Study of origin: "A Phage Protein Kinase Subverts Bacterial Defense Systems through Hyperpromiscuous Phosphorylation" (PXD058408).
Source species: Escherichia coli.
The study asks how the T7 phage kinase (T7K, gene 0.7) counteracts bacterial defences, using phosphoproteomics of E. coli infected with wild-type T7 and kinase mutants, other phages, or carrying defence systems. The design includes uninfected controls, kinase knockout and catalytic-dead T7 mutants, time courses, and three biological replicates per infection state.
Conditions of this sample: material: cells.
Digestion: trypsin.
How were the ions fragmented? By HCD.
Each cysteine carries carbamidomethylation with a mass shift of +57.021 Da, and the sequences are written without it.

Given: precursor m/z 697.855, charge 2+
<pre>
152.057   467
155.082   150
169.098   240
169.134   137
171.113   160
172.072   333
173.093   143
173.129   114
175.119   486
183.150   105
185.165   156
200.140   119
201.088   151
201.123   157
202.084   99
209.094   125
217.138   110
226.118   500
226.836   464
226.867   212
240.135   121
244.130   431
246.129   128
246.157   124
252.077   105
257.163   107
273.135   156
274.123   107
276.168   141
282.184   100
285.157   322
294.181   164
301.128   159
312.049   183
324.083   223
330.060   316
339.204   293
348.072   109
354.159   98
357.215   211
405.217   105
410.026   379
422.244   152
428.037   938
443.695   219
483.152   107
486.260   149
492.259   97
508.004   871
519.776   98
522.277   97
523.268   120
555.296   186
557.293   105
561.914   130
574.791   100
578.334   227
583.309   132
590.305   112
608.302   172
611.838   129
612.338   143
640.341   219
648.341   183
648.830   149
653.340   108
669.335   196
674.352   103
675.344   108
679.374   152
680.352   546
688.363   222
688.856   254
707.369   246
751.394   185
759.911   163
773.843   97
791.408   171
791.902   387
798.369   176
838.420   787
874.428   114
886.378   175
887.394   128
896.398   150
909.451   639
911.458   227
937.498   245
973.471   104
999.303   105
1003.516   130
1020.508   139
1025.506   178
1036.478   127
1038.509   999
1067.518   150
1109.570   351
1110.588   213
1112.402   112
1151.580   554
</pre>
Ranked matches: {"DKLEAMEGVQFK": "high"}
Modified residues: none | Cleavages seen: 9 of 11 | Species: Escherichia coli | Precursor neutral mass: 1393.695 Da
Interpreted peaks:
226.118,b2-H2O
244.130,b2
285.157,internal GVQ
294.181,y2
339.204,b3-H2O
357.215,b3
405.217,y3-NH3
422.244,y3
486.260,b4
557.293,b5
578.334,y5
640.341,y11++
688.856,precursor-H2O++
707.369,y6
838.420,y7
909.451,y8
973.471,b9
1038.509,y9
1151.580,y10